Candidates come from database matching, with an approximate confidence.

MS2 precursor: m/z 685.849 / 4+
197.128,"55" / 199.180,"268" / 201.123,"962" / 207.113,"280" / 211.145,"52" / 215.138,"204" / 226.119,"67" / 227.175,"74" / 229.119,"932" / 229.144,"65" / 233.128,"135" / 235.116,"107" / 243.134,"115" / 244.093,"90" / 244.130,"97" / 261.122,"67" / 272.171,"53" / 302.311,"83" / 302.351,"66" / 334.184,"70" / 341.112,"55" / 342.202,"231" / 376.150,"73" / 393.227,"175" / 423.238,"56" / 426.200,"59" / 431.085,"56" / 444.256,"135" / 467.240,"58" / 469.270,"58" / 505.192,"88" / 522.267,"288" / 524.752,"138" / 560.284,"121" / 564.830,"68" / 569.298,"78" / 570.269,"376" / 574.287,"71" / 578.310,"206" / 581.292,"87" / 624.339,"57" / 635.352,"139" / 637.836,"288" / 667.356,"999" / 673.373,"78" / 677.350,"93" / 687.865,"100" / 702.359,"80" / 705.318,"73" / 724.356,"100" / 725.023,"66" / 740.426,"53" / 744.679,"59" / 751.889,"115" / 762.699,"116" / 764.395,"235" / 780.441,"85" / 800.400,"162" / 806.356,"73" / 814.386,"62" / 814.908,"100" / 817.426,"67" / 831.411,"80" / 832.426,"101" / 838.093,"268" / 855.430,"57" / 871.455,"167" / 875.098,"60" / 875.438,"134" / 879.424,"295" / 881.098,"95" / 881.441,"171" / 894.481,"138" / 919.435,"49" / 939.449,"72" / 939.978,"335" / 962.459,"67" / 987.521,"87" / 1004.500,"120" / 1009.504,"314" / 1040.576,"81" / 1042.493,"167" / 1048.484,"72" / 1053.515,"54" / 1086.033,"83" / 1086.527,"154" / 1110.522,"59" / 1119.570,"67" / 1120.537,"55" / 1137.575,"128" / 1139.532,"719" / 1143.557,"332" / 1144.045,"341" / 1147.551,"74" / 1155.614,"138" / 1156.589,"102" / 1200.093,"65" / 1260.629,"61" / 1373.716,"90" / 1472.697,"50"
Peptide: VELIDYEHLRPHVPYDEIEAFR [99%]
Modifications: none
Chemical formula: C126H186N32O37
Calculated monoisotopic mass: 2739.3657 Da
Matched intensity: 53%
Order not fixed by the main ion series: P11-H12, A20-R22
Assignments:
mz,ion
201.123,a2
229.119,b2
1139.532,y9
570.269,y9²⁺
939.978,y15²⁺
1143.557,y18²⁺
879.424,y7
522.267,y4
838.093,y20³⁺
199.180,int LI-CO
764.395,y6
342.202,b3
215.138,int EL-CO
393.227,y3
871.455,y14²⁺
1042.493,y8
800.400,y19³⁺
1086.527,y17²⁺+i
635.352,y5
233.128,int PY-CO
1004.500,y16²⁺
762.699,y18³⁺
243.134,int EL
751.889,b12²⁺
814.908,y13²⁺
724.356,y17³⁺
881.098,y21³⁺
505.192,int PYDE
1086.033,y17²⁺
227.175,int LI
376.150,int PYD
261.122,int PY
1200.093,y19²⁺
197.128,int VP
1053.515,b17²⁺
1472.697,y12
Probably co-isolated: SFQDNIPFFTR, charge 2, m/z 686.34; its peaks: y3 423.238, y5 667.356, b6 705.318, y6 780.441, y7 894.481, y8 1009.504, y9 1137.575

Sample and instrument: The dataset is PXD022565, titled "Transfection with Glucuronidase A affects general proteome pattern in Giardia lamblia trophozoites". The sample was taken from Giardia duodenalis assemblage B. Experimental condition: strain: WBC6; material: trophozoites; genotype: wild type (untransfected); medium: modified TYI-S-33. The peptides result from digestion with trypsin. Setup: Q Exactive HF, HCD.